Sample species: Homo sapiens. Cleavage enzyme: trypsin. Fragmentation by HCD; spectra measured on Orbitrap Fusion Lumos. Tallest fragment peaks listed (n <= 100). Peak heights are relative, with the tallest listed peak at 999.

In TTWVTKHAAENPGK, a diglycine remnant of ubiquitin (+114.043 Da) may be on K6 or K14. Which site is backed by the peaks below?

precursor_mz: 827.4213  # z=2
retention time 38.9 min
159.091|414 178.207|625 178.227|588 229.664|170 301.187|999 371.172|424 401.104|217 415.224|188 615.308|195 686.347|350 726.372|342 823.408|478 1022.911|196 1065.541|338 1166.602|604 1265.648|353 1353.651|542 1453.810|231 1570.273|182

The site is K6, and the peptide is written TTWVTK(gg)HAAENPGK. The assignment to K6 agrees with y3 at 301.187, y8 at 823.408 and b11 at 1353.651, while the assignment to K14 does not.

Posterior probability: 99%
Peak identities: 301.187 [y3]; 415.224 [y4]; 615.308 [y6]; 686.347 [y7]; 823.408 [y8]; 1065.541 [y9]; 1166.602 [y10]; 1265.648 [y11]; 726.372 [y12^2+]; 1353.651 [b11]; 371.172 [b3-H2O]; 159.091 [imm(W)]